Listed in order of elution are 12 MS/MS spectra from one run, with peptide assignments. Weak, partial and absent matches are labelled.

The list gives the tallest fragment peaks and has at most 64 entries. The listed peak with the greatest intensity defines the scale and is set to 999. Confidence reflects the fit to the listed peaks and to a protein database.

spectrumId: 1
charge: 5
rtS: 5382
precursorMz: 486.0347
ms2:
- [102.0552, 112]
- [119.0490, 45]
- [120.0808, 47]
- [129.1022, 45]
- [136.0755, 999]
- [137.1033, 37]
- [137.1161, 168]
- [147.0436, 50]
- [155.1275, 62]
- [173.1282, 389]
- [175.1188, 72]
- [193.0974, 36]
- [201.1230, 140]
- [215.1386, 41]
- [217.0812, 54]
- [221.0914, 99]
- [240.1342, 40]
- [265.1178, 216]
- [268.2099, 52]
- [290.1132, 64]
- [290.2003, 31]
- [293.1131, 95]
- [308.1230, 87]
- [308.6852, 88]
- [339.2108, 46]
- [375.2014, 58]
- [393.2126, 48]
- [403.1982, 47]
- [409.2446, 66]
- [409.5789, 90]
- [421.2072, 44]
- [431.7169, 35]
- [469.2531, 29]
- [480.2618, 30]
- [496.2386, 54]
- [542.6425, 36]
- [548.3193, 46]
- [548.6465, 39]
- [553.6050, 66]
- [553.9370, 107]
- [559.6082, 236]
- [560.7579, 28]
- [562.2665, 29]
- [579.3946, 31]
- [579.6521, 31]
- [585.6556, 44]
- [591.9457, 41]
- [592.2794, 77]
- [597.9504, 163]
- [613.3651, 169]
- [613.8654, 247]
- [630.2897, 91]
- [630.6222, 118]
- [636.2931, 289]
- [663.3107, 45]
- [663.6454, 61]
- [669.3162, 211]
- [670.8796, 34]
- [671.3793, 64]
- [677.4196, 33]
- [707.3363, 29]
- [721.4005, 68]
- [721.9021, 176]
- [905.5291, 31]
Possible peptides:
* YGSIVDDERLSAEEMDERRR	99%
Ion assignments: immonium Y = 136.0755, SI-CO internal = 173.1282, y15+++ = 636.2931, y13+++ = 559.6082, y16+++ = 669.3162, y14+++ = 597.9504, SI internal = 201.1230, immonium E = 102.0552, b2 = 221.0914, y4++ = 308.6852, b3 = 308.1230, y1 = 175.1188, b3-H2O = 290.1132, y7++ = 496.2386, a4 = 393.2126, b4-H2O = 403.1982, b4 = 421.2072, a2 = 193.0974, y6++ = 431.7169, y8++ = 560.7579

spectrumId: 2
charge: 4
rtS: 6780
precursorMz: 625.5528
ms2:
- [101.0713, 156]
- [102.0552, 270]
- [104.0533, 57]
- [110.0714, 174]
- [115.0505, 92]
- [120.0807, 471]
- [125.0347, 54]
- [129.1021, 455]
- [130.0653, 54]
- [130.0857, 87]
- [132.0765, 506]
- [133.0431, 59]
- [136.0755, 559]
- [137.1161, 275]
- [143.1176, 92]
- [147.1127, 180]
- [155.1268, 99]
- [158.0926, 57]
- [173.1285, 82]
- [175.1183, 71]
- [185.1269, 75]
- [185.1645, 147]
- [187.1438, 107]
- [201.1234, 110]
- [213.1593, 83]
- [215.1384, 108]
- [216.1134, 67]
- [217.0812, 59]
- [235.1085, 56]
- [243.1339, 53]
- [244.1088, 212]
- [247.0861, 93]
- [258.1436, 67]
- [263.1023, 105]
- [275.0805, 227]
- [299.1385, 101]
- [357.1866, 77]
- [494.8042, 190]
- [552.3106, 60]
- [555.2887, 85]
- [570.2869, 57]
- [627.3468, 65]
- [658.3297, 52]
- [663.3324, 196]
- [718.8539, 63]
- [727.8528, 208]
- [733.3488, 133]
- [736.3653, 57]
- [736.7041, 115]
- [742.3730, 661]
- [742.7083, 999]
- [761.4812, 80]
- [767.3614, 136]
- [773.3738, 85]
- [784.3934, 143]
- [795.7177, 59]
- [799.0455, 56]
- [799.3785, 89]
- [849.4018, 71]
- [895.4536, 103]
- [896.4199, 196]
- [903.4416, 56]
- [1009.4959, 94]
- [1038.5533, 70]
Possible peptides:
* NC[+57.0215]PRFQELESETLKSEEFQK	90%
Ion assignments: y18+++ isotope = 742.7083, y18+++ = 742.3730, immonium F = 120.0807, y1-H2O = 129.1021, immonium E = 102.0552, b2 = 275.0805, y12++ = 727.8528, y11++ = 663.3324, y1 = 147.1127, immonium Q = 101.0713, y13++ = 784.3934, y6 = 767.3614, y7 = 895.4536, a2 = 247.0861, y1-NH3 = 130.0857, y2-NH3 = 258.1436, y12-H2O++ = 718.8539, immonium C(cam) = 133.0431, y19+++ = 795.7177, PRFQE internal = 658.3297

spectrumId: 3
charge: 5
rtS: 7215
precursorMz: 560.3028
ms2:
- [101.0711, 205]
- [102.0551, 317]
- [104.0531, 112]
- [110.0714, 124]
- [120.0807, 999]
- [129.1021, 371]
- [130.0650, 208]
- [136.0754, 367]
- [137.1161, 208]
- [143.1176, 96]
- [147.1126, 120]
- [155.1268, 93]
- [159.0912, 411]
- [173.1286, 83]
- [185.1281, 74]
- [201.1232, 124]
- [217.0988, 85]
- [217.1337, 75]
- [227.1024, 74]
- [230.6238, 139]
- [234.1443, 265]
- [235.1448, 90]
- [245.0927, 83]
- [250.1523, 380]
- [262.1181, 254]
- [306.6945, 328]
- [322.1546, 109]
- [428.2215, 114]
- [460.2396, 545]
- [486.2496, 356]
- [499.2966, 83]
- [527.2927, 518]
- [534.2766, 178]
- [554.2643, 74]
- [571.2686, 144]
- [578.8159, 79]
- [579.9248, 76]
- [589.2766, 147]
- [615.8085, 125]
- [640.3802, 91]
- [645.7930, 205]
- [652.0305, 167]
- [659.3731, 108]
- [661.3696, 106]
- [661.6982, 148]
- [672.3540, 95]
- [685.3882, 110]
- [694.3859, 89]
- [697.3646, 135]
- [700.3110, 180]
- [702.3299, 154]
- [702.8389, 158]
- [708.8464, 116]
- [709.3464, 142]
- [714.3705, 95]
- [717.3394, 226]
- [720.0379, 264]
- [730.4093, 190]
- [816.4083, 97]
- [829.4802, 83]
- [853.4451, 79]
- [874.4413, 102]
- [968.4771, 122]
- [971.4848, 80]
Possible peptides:
* AAREVLN[+0.9840]GLGKVTEKDIWVQEPESK	85%
* other	15%
Ion assignments: y4 = 460.2396, b5 = 527.2927, immonium W = 159.0912, y1-H2O = 129.1021, immonium E = 102.0551, y2 = 234.1443, y19+++ = 720.0379, y6 = 717.3394, immonium Q = 101.0711, y6-NH3 = 700.3110, y5 = 589.2766, y5-H2O = 571.2686, y4++ = 230.6238, y10++ = 615.8085, y1 = 147.1126, b4 = 428.2215, y7 = 816.4083, b6 = 640.3802, b19+++ = 694.3859, a5 = 499.2966

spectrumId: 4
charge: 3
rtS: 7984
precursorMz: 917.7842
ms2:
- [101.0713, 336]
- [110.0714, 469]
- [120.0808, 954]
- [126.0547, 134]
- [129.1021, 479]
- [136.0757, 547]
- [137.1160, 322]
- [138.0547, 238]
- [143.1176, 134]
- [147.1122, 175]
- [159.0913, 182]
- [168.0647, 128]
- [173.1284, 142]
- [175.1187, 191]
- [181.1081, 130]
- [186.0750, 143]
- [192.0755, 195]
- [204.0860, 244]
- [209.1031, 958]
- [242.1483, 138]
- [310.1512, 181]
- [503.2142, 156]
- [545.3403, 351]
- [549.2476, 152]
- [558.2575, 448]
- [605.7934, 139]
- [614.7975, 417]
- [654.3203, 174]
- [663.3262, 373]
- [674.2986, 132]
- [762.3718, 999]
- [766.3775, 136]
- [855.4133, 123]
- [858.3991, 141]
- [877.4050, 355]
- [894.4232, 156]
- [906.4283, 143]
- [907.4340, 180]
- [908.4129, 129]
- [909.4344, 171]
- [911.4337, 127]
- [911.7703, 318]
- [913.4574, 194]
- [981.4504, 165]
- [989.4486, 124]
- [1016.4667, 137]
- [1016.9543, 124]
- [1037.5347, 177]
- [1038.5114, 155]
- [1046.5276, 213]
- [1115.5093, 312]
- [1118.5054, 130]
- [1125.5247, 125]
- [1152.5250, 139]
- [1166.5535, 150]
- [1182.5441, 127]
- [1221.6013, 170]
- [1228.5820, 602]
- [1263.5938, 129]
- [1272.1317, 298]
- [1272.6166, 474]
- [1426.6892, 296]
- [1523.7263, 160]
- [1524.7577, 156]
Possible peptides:
* AHTC[+57.0215]FNRLDLPPYETFEDLREK	90%
Ion assignments: y12++ = 762.3718, b2 = 209.1031, immonium F = 120.0808, b10 = 1228.5820, immonium Y = 136.0757, y1-H2O = 129.1021, immonium H = 110.0714, b9++ = 558.2575, b10++ = 614.7975, b11++ = 663.3262, y4 = 545.3403, parent-H2O+++ = 911.7703, b9 = 1115.5093, y20++ = 1272.1317, y11 = 1426.6892, b3 = 310.1512, y8 = 1037.5347, y1 = 147.1122, b11-H2O++ = 654.3203, y19++ = 1221.6013, y12 = 1523.7263, b9-H2O++ = 549.2476, y9 = 1166.5535, b10-H2O++ = 605.7934, a2 = 181.1081, y20-NH3++ = 1263.5938, b15++ = 908.4129

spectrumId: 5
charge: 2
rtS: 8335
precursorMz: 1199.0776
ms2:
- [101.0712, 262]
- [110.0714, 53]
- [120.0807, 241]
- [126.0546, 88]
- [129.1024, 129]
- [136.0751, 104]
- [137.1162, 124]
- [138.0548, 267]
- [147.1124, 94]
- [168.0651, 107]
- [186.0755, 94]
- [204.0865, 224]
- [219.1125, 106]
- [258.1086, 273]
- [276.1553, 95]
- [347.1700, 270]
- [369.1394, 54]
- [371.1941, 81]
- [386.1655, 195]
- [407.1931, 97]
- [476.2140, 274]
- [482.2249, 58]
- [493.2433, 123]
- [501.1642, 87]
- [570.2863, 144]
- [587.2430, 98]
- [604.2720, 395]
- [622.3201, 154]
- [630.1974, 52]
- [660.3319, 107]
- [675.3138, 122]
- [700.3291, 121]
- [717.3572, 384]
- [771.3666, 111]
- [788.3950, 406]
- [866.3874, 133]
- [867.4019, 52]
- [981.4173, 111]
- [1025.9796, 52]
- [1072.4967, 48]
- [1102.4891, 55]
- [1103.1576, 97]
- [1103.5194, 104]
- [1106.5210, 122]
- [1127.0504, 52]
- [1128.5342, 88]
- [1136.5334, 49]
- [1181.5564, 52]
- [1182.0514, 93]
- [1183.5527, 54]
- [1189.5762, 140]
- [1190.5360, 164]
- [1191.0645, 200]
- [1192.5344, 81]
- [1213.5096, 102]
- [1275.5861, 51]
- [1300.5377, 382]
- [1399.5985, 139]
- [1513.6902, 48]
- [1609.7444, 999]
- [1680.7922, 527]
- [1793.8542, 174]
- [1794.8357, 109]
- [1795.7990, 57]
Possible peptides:
* FAQEQIAPLVSTMDEN[+0.9840]SKMEK	99%
Ion assignments: y14 = 1609.7444, y15 = 1680.7922, b7 = 788.3950, b5 = 604.2720, b6 = 717.3572, y11 = 1300.5377, b4 = 476.2140, QE internal = 258.1086, b3 = 347.1700, immonium Q = 101.0712, immonium F = 120.0807, QEQ internal = 386.1655, y16 = 1793.8542, parent-NH3++ = 1190.5360, y5 = 622.3201, y12 = 1399.5985, y7 = 866.3874, y1-H2O = 129.1024, b6-NH3 = 700.3291, y8 = 981.4173, b7-NH3 = 771.3666, b2 = 219.1125, y10 = 1213.5096, b5-NH3 = 587.2430, y3 = 407.1931, y2 = 276.1553, y1 = 147.1124, EQI internal = 371.1941, y18++ = 1025.9796

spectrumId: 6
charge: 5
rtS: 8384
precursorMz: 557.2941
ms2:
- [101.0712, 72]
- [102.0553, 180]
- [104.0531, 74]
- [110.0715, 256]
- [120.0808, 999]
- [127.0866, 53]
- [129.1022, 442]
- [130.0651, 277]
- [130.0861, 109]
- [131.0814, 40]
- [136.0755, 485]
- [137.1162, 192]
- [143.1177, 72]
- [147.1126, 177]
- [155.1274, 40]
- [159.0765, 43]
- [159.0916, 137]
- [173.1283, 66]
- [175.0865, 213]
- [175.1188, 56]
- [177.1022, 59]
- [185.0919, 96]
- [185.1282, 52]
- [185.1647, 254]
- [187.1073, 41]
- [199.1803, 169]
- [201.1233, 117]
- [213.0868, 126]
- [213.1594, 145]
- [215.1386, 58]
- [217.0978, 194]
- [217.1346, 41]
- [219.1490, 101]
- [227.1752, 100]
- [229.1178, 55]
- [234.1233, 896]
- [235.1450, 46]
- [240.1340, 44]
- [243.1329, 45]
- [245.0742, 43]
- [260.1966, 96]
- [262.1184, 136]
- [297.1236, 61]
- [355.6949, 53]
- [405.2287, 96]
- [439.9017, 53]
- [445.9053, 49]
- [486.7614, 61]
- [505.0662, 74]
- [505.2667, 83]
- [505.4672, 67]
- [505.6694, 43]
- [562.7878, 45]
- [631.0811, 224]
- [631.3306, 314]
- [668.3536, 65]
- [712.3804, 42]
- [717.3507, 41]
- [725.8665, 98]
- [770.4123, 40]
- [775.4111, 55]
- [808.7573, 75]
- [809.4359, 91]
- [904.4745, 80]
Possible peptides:
* NFPDLDRIVYVN[+0.9840]EKEGGPNNHLLK	60%
* NFPDLDRIVYVNEKEGGPNNHLLK with an M+1 precursor	10%
* NFPDLDRIVYVNEKEGGPNN[+0.9840]HLLK	10%
* NFPDLDRIVYVNEKEGGPN[+0.9840]NHLLK	10%
Ion assignments (top candidate): immonium F = 120.0808, a2 = 234.1233, immonium Y = 136.0755, y1-H2O = 129.1022, immonium H = 110.0715, IV-CO internal = 185.1647, immonium E = 102.0553, y1 = 147.1126, LL-CO internal = 199.1803, IV internal = 213.1594, b2 = 262.1184, PD internal = 213.0868, DL-CO internal = 201.1233, y1-NH3 = 130.0861, LL internal = 227.1752, y13++ = 725.8665, y2 = 260.1966, PD-CO internal = 185.0919, y22^5 isotope = 505.2667, y21+++ = 808.7573, y22^5 = 505.0662, y22^5 2nd isotope = 505.4672, y12++ = 668.3536, DL internal = 229.1178, y12+++ = 445.9053, N[+0.9840]E internal = 245.0742, y22^5 3rd isotope = 505.6694, y13-NH3++ = 717.3507, y20+++ = 770.4123

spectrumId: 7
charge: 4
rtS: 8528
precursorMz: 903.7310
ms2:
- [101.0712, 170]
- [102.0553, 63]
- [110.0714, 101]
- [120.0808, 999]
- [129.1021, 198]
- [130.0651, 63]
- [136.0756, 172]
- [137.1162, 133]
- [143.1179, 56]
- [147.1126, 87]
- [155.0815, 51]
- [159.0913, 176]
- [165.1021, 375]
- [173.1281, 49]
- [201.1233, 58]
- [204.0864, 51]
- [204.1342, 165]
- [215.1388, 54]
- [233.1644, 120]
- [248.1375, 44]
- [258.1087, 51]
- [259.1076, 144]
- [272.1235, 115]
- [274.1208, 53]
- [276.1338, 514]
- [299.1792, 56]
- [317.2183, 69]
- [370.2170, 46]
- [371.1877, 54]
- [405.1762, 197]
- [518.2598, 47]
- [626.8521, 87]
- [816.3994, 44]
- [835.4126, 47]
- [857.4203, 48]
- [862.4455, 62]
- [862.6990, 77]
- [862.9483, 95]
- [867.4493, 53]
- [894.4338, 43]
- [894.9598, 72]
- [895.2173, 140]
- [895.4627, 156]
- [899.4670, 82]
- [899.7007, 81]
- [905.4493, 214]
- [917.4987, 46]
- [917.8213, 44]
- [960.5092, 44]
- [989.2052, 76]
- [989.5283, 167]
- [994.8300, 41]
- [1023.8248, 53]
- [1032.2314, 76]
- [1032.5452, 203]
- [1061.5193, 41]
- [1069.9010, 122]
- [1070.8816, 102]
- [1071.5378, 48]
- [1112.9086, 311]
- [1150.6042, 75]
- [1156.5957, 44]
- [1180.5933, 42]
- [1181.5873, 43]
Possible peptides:
* FQELESETLKSEEFQKRLHPYKDFIATLGK	90%
Ion assignments: immonium F = 120.0808, b2 = 276.1338, y28+++ = 1112.9086, y1-H2O = 129.1021, b3 = 405.1762, immonium Y = 136.0756, immonium Q = 101.0712, y2 = 204.1342, b2-NH3 = 259.1076, y27+++ = 1069.9010, immonium H = 110.0714, y11++ = 626.8521, y1 = 147.1126, parent-NH3++++ = 899.4670, y25+++ = 989.2052, y3 = 317.2183, immonium E = 102.0553, y4-NH3++ = 201.1233, TL internal = 215.1388, QE internal = 258.1087, b4 = 518.2598, a2 = 248.1375, b19++ = 1180.5933

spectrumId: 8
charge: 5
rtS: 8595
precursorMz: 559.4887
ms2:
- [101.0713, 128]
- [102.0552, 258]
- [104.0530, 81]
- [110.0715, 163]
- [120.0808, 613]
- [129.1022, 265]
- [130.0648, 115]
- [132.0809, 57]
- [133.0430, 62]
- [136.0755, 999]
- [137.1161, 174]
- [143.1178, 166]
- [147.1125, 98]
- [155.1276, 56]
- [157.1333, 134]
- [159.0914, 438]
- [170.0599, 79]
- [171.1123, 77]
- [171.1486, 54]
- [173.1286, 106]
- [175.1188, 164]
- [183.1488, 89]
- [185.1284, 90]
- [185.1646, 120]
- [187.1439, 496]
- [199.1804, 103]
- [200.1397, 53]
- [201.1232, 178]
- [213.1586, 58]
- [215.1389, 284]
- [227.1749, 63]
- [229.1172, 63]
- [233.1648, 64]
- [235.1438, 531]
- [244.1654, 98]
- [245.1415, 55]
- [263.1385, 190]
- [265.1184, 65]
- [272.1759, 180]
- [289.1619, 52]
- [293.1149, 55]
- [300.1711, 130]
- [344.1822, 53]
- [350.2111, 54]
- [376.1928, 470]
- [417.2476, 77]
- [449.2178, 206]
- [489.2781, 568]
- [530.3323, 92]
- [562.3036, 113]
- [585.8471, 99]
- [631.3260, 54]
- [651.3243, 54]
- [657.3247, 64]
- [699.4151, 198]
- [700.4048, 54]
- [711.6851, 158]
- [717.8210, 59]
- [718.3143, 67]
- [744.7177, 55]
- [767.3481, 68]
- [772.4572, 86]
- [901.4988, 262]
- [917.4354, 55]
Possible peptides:
* YVWLVYEQDRPLKC[+57.0215]DEPILSNR	90%
Ion assignments: immonium Y = 136.0755, y4 = 489.2781, a2 = 235.1438, y3 = 376.1928, immonium W = 159.0914, immonium E = 102.0552, b3 = 449.2178, y6 = 699.4151, b2 = 263.1385, WL-CO internal = 272.1759, LS internal = 201.1232, y1 = 175.1188, y17+++ = 711.6851, WL internal = 300.1711, immonium Q = 101.0713, LV-CO internal = 185.1646, b4 = 562.3036, LS-CO internal = 173.1286, IL-CO internal = 199.1804, YE-CO internal = 265.1184, y16+++ = 657.3247, IL internal = 227.1749, immonium C(cam) = 133.0430, LV internal = 213.1586, YE internal = 293.1149, y4++ = 245.1415, y6++ = 350.2111, y2 = 289.1619

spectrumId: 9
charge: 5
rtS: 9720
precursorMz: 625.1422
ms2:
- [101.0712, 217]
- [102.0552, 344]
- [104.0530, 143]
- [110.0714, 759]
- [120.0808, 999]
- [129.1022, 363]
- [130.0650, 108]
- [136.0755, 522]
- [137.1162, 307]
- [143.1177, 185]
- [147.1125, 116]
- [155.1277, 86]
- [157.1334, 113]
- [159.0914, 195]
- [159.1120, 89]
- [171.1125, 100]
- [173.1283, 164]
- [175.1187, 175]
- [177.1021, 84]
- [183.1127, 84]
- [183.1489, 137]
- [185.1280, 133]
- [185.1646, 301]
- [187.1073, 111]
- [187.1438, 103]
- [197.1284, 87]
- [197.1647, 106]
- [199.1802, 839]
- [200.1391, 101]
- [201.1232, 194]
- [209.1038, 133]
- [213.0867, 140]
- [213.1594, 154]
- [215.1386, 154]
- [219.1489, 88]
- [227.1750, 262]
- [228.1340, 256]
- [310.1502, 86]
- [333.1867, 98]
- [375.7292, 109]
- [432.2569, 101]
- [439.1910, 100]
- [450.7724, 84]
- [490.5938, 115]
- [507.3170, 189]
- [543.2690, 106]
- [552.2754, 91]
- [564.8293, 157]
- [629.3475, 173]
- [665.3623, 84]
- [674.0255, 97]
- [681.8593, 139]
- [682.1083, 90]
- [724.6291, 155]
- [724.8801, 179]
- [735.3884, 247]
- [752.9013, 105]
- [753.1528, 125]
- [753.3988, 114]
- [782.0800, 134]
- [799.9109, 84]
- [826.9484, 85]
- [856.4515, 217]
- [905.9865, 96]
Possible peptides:
* LLTAHELPLDAHVLEPDEDLQRLQLSR	90%
Ion assignments: a2 = 199.1802, immonium H = 110.0714, immonium E = 102.0552, b2 = 227.1750, y12++ = 735.3884, immonium Q = 101.0712, y14++ = 856.4515, y8++ = 507.3170, y1 = 175.1187, y10++ = 629.3475, y9++ = 564.8293, y20+++ = 782.0800, y12+++ = 490.5938, TAHE internal = 439.1910, b6++ = 333.1867, y15++ = 905.9865, TAH internal = 310.1502, b15++ = 826.9484, y7++ = 450.7724, y13++ = 799.9109, b6 = 665.3623

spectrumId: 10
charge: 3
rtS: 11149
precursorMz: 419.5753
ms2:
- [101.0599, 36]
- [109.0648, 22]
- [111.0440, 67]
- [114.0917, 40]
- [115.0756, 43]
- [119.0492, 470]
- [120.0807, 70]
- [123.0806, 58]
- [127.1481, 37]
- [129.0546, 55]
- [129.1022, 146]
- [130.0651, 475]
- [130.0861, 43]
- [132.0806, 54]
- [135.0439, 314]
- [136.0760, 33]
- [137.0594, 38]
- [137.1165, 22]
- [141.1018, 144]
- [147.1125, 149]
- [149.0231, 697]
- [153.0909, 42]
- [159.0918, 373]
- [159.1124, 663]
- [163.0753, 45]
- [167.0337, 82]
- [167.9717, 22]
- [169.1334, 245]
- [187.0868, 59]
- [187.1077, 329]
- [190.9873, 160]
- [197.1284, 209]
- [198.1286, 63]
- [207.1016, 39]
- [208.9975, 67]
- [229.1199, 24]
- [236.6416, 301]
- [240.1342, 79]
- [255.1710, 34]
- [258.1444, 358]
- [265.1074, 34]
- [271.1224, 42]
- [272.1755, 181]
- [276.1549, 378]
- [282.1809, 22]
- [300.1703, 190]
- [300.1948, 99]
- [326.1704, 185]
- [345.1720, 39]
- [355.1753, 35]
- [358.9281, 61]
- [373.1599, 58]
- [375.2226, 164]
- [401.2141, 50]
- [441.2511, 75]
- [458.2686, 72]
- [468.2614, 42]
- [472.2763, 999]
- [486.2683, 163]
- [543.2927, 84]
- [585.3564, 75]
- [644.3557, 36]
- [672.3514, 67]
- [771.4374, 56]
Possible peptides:
* SVLWWLPVEK	99%
Ion assignments: y4 = 472.2763, a2 = 159.1124, y2 = 276.1549, immonium W = 159.0918, y2-H2O = 258.1444, b2 = 187.1077, y4++ = 236.6416, PV-CO internal = 169.1334, PV internal = 197.1284, LW internal = 300.1703, PVE internal = 326.1704, LW-CO internal = 272.1755, y3 = 375.2226, b4 = 486.2683, y1 = 147.1125, y1-H2O = 129.1022, b3 = 300.1948, y5 = 585.3564, b5 = 672.3514, y6 = 771.4374, y1-NH3 = 130.0861, b4-H2O = 468.2614, a5 = 644.3557, VE internal = 229.1199, b3-H2O = 282.1809

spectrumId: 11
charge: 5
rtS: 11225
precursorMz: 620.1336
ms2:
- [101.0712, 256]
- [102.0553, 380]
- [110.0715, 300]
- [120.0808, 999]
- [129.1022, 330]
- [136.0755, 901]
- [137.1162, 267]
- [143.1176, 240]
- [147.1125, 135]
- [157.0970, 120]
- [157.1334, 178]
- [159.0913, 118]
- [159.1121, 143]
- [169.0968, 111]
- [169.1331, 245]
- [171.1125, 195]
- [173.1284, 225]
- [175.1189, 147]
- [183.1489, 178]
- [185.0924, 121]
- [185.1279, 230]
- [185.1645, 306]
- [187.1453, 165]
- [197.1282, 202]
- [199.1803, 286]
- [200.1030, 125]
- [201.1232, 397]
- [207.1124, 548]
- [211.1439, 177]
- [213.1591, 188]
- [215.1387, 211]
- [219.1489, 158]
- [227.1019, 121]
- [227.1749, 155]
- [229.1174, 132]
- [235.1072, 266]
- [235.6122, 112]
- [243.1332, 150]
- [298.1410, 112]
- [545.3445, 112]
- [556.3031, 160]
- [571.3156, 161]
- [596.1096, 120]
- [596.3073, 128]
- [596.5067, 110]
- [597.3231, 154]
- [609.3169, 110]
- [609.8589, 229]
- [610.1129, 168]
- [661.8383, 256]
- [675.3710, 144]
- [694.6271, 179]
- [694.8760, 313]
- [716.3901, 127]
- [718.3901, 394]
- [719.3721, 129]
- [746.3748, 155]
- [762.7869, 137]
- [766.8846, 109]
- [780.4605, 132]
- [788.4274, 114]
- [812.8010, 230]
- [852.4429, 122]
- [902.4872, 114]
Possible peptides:
* AYSPELIVHPVLDSPN[+0.9840]AVHEVEKWLPR	40%
* AYSPELIVHPVLDSPNAVHEVEKWLPR with an M+1 precursor	15%
* other	45%
The extra dalton could be deamidation or an isotope peak.
Ion assignments (top candidate): immonium Y = 136.0755, a2 = 207.1124, immonium E = 102.0553, immonium H = 110.0715, b2 = 235.1072, y9++ = 597.3231, y1 = 175.1189, immonium W = 159.0913, y13++ = 788.4274

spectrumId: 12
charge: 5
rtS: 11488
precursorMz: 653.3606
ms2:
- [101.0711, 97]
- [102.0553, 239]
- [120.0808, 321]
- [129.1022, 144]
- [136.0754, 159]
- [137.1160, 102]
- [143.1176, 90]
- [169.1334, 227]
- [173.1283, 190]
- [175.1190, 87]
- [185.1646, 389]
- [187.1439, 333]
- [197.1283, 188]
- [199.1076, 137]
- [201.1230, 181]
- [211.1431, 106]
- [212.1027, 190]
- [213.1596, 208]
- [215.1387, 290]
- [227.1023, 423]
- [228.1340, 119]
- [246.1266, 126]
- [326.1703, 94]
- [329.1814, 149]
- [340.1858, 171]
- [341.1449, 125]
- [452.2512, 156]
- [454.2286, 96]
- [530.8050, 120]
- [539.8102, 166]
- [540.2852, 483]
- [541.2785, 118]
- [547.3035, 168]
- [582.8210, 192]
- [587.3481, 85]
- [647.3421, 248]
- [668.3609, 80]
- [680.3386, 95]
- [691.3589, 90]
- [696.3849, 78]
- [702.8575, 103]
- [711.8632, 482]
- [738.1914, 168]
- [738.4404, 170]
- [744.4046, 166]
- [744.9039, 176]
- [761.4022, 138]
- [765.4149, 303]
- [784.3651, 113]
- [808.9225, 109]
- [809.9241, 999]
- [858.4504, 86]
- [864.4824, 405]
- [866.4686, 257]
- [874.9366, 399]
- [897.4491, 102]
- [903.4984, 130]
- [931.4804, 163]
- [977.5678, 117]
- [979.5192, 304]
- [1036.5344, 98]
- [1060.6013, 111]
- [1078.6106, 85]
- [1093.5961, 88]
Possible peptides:
* LPIPESQVITINPELPVEEAAEDYAKKLR	99%
Ion assignments: y14++ = 809.9241, y14+++ = 540.2852, y12++ = 711.8632, PE internal = 227.1023, b8 = 864.4824, VI-CO internal = 185.1646, IT-CO internal = 187.1439, y17++ = 979.5192, b7 = 765.4149, IT internal = 215.1387, y15++ = 866.4686, y11++ = 647.3421, immonium E = 102.0553, PV-CO internal = 169.1334, VI internal = 213.1596, y10++ = 582.8210, NP internal = 212.1027, PV internal = 197.1283, IPE internal = 340.1858, y9++ = 547.3035, immonium Y = 136.0754, TIN internal = 329.1814, y13++ = 761.4022, PE-CO internal = 199.1076, NPE internal = 341.1449, QV internal = 228.1340, b9 = 977.5678, b10-H2O = 1060.6013, b2 = 211.1431, y12-H2O++ = 702.8575, y18++ = 1036.5344, immonium Q = 101.0711, INPE internal = 454.2286, PVE internal = 326.1703, y18+++ = 691.3589, y9 = 1093.5961, y1 = 175.1190, b10 = 1078.6106

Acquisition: The sample derives from Homo sapiens. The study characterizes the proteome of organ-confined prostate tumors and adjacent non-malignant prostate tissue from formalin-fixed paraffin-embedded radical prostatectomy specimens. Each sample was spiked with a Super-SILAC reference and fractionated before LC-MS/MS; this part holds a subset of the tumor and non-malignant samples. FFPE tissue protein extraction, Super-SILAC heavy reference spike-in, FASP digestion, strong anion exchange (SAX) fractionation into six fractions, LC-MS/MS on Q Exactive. The sample: material: prostate tissue (FFPE radical prostatectomy); extract: whole cell protein extract, SAX fractionated; method: Super-SILAC spike-in reference, Q Exactive. Digestion enzyme: trypsin. Fragmentation method: HCD.